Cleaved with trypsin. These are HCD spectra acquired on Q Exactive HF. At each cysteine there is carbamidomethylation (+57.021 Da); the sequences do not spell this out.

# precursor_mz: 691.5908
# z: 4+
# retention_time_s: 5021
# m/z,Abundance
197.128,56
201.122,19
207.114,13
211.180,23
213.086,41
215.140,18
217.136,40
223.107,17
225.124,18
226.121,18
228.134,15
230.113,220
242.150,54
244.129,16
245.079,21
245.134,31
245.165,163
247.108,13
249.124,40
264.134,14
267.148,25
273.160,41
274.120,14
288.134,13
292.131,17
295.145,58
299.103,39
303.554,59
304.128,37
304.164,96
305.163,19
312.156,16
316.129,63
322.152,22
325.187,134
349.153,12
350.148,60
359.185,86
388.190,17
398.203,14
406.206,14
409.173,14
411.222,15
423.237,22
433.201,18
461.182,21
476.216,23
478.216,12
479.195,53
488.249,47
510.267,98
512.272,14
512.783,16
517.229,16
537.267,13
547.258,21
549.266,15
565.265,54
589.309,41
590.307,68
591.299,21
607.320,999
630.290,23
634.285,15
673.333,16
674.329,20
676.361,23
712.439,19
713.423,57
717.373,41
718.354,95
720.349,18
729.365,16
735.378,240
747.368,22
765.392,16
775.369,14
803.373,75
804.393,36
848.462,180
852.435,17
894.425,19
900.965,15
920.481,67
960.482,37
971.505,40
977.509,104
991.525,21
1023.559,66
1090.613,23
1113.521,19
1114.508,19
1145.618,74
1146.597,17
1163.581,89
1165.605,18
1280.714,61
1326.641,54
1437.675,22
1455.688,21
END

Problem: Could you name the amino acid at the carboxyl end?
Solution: It is arginine (R).

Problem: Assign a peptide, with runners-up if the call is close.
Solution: ASYSGVSLFSNPVQYWEIQPSTFR
How sure: almost certain, 99%

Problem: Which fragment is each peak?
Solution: internal PV at 197.13 | internal SL at 201.12 | internal QP at 226.12 | internal VQ at 228.13 | internal IQ at 242.15 | internal SGV at 244.13 | internal TF at 249.12 | internal QY-CO at 264.13 | internal WE-CO at 288.13 | internal QY at 292.13 | b3-H2O at 304.13 | y5^2+ at 304.16 | y2-NH3 at 305.16 | internal WE at 316.13 | internal YW-CO at 322.15 | internal PVQ at 325.19 | internal FSN at 349.15 | internal YW at 350.15 | y6-H2O^2+ at 359.19 | internal SNPV at 398.20 | y3-NH3 at 406.21 | b4 at 409.17 | y3 at 423.24 | internal YWE-H2O at 461.18 | internal YWE at 479.20 | internal PVQY at 488.25 | y4 at 510.27 | a6 at 537.27 | b6-H2O at 547.26 | b6 at 565.27 | y5-H2O at 589.31 | y5 at 607.32 | b7-H2O at 634.29 | internal PVQYW at 674.33 | y6-H2O at 717.37 | y6-NH3 at 718.35 | y6 at 735.38 | b8-H2O at 747.37 | b8 at 765.39 | internal PVQYWE at 803.37 | y7 at 848.46 | b9-H2O at 894.43 | y8-NH3 at 960.48 | y8 at 977.51 | b11 at 1113.52 | y9 at 1163.58 | y10 at 1326.64

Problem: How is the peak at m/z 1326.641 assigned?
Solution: The ion y10 accounts for m/z 1326.641: the last 10 residues (YWEIQPSTFR), charge 1+.